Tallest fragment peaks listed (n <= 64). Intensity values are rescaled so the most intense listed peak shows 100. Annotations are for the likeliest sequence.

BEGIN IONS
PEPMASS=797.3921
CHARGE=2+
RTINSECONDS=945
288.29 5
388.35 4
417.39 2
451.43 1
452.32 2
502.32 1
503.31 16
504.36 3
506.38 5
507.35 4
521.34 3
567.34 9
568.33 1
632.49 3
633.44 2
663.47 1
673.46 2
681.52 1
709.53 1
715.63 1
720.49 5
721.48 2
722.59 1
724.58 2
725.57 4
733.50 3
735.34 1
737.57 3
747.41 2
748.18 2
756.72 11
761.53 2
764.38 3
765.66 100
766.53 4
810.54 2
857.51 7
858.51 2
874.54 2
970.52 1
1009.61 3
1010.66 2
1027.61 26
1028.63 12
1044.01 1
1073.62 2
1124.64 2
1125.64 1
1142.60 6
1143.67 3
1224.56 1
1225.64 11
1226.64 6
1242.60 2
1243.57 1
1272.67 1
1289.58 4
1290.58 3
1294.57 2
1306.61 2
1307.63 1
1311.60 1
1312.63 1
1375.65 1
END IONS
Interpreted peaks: {"288.29": "y2", "720.49": "y6", "857.51": "y7", "1027.61": "y9", "1142.60": "y10", "452.32": "b1", "567.34": "b2", "737.57": "b4", "874.54": "b5", "1306.61": "b9", "1009.61": "y9-18", "1124.64": "y10-18", "568.33": "b2+i", "721.48": "y6+i", "858.51": "y7+i", "1028.63": "y9+i", "1143.67": "y10+i", "1307.63": "b9+i"}
Likeliest peptide: (+304.21)-M(+15.99)DGLHSSEELR, almost certain
Formula: C58[13C]7H108N19[15N]O24S
Calculated monoisotopic mass: 1592.7771 Da
Precursor mass error: -4.7 ppm
Explained intensity: 29%
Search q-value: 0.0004
Neutral mass: 1592.770 Da

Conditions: Organism(s): Rattus rattus. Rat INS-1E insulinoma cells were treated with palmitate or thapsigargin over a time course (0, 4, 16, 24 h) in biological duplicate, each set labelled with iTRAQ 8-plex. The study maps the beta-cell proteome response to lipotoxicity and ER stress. Recorded for this sample: material: INS-1E insulinoma cells; strain: INS-1E. The protease used was trypsin. Fragmentation: CID; instrument: LTQ Orbitrap Velos. Fragment masses are of low resolution, good to about 0.5 m/z.